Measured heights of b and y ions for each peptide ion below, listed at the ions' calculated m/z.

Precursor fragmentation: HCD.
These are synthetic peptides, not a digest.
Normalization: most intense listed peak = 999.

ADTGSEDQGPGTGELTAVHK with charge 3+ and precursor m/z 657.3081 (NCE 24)
147.1128 87 y1
187.0713 477 b2
278.1661 25 y5++
284.1717 155 y2
288.1190 280 b3
334.7081 98 y6++
345.1405 82 b4
383.2401 85 y3
427.7402 149 y8++
432.1725 108 b5
454.2773 96 y4
478.2640 80 y9++
555.3011 497 y11++
561.2151 70 b6
583.8118 640 y12++
647.8411 188 y13++
668.4090 206 y6
676.2421 51 b7
705.3546 445 y14++
769.8759 320 y15++
797.4516 74 y7
813.3919 569 y16++
841.9026 999 y17++
854.4730 287 y8
892.4265 769 y18++
949.9399 136 y19++
955.5208 68 y9
1012.5422 58 y10
1109.5950 76 y11
1166.6165 66 y12

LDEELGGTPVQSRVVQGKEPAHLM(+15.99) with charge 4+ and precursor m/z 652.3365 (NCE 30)
166.0532 115 y1
229.1183 577 b2
279.1373 125 y2
292.6467 9 y5++
300.1532 9 y8+++
358.1609 274 b3
416.1962 46 y3
421.2155 17 y7++
449.7262 32 y8++
487.2035 414 b4
513.7555 29 y9++
532.6156 12 y14+++
563.2897 14 y10++
565.6384 11 y15+++
584.2861 152 y5
597.9893 999 y16+++
600.2875 74 b5
631.6719 143 y17+++
632.0058 136 b18+++
650.6790 183 y18+++
657.3090 15 b6
669.6862 906 y19+++
690.8745 17 y12++
707.3709 385 b20+++
707.3809 385 y20+++
713.3287 61 y6
714.3304 23 b7
734.3904 85 y13++
750.3951 67 y21+++
790.9175 12 b15++
793.4093 42 y22+++
798.4197 132 y14++
831.7516 44 y23+++
841.4236 13 y7
847.9540 72 y15++
896.4803 673 y16++
898.4451 65 y8
947.0042 30 y17++
947.5051 32 b18++
975.5149 71 y18++
1004.0256 215 y19++
1026.5037 17 y9
1060.5527 53 b20++
1060.5676 53 y20++
1125.5721 15 y10

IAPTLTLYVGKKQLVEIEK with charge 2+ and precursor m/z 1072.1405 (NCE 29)
147.1128 30 y1
389.2395 114 y3
496.3130 52 b5
518.2820 143 y4
579.3501 55 b11++
597.3607 70 b6
824.4876 49 y14++
858.4931 77 y7
878.0244 74 b16++
881.0297 98 y15++
980.0799 999 y17++
986.5881 71 y8
1015.5984 169 y18++
1114.6830 71 y9
1171.7045 277 y10
1270.7729 138 y11
1433.8362 158 y12
1546.9203 63 y13
1647.9680 110 y14

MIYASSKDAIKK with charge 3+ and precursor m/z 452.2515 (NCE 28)
147.1128 117 y1
245.1318 120 b2
275.2078 64 y2
388.2918 12 y3
395.2451 18 y7++
408.1952 8 b3
438.7611 132 y8++
459.3289 36 y4
474.2797 213 y9++
555.8113 999 y10++
574.3559 54 y5
612.3533 375 y11++
653.2963 7 b6
702.4509 27 y6
789.4828 46 y7
876.5149 177 y8
947.5520 107 y9
1110.6154 18 y10

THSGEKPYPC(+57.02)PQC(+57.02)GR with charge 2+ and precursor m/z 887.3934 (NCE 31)
175.1190 23 y1
239.1139 363 b2
326.1459 125 b3
512.2100 241 b5
617.2824 75 y5
631.7921 52 y10++
640.3049 264 b6
724.8241 47 y12++
768.3401 271 y13++
836.8696 110 y14++
874.3658 330 y7
900.4210 104 b8
1037.4292 72 y8
1134.4819 999 y9
1157.5044 21 b10
1262.5769 157 y10
1448.6410 115 y12
1535.6730 154 y13

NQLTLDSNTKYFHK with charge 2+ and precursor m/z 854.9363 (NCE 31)
147.1128 279 y1
243.1088 999 b2
284.1717 195 y2
356.1928 329 b3
431.2401 92 y3
457.2405 97 b4
594.3035 185 y4
626.8196 53 y10++
823.4461 54 y6